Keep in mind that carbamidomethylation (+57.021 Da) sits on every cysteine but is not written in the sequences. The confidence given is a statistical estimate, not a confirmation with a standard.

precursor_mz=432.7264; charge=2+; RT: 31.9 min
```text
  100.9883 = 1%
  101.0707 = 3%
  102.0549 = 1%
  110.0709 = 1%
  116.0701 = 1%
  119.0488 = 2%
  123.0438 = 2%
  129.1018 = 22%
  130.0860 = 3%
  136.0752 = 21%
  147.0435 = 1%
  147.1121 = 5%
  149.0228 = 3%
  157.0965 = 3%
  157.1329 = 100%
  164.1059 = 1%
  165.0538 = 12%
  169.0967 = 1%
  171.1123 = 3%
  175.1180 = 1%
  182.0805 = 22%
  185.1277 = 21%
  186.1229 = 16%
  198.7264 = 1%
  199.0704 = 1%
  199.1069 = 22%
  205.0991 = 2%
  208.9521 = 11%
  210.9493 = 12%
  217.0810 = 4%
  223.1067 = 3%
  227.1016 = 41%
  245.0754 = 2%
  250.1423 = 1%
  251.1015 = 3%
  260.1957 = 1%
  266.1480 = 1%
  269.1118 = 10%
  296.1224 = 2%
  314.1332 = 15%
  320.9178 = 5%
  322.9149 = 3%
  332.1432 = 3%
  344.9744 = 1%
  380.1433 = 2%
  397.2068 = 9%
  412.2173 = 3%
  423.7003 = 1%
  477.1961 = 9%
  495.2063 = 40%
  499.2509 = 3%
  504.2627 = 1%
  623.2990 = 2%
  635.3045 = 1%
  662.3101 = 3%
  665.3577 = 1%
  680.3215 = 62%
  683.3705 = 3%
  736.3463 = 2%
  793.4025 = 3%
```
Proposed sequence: ALGKPESY
Reliability: 0.99
Modified residues: none
Calculated mass: 863.4389 Da
Precursor error: -0.7 ppm
Explained intensity: 78%
Bond coverage: 6 of 7
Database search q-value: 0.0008
Species: Brugia malayi
Observed mass: 863.438 Da
Matched peaks: 102.0549 = immonium E | 136.0752 = immonium Y | 157.1329 = a2 | 171.1123 = int(LG) | 182.0805 = y1 | 185.1277 = b2 | 186.1229 = int(GK) | 199.0704 = int(ES-H2O) | 199.1069 = int(PE-CO) | 217.0810 = int(ES) | 227.1016 = int(PE) | 251.1015 = y2-H2O | 269.1118 = y2 | 296.1224 = int(PES-H2O) | 314.1332 = int(PES) | 380.1433 = y3-H2O | 397.2068 = y7^2+ | 412.2173 = int(GKPE) | 477.1961 = y4-H2O | 495.2063 = y4 | 623.2990 = y5 | 662.3101 = y6-H2O | 665.3577 = b7-H2O | 680.3215 = y6 | 683.3705 = b7 | 793.4025 = y7

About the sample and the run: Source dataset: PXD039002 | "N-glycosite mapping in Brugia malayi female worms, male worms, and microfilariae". The sample derives from Brugia malayi. Sample details: material: whole worms; time: adult female; treatment: PNGase F deglycosylation in 18O water; extract: total tryptic peptides (no enrichment). For digestion, trypsin was used. Recorded with HCD fragmentation (instrument: Q Exactive).